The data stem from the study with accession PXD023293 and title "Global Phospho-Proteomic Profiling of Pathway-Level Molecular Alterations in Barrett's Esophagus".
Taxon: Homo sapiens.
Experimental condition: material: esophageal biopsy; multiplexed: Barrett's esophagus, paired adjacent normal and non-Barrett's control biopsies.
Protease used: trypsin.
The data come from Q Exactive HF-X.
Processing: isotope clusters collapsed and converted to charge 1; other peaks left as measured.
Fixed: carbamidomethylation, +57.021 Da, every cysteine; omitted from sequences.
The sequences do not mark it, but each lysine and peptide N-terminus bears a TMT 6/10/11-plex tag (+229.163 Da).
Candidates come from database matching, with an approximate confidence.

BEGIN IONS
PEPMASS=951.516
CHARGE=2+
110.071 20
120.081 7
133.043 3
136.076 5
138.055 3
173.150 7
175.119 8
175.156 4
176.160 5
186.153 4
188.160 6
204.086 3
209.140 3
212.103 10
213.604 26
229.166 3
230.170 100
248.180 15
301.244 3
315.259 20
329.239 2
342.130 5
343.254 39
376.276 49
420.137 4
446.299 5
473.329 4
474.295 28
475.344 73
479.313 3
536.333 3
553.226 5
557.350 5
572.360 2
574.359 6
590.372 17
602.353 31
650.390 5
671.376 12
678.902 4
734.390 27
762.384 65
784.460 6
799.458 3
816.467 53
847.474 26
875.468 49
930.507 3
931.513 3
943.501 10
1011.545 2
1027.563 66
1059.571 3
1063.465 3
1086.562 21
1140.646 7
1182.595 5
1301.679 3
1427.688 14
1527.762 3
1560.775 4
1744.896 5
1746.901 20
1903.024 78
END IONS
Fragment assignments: cleaved tag (230.170), y2 (475.344), y7 (1027.563), b4 (762.384), y5 (816.467), b5 (875.468), y1 (376.276), b1 (343.254), b3 (602.353), b2 (474.295), a4 (734.390), a5 (847.474), b7 (1086.562), a1 (315.259), y3 (590.372), b10 (1427.688), internal PN (212.103), y8 (1140.646), a3 (574.359), internal PNPED (553.226), a2 (446.299), internal PED (342.130), internal MQC (420.137), y6 13C (931.513), imm(C(cam)) (133.043), y6 (930.507), y3-H2O (572.360)
First choice: LMQCLPNPEDVK
Match confidence: secure
Other contenders: n/a
Modified residues: only the fixed ones; Formula: C77[13C]8H142N18[15N]2O24S2; Calculated mass: 1901.0156 Da; Backbone bonds with an ion: 10 of 11; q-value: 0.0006; Protein: C4b-binding protein alpha chain (C4BPA, P04003); Location: 555-566; Protein's organism: Homo sapiens; Measured neutral mass: 1901.017 Da; Order not shown by the fragments: P8-E9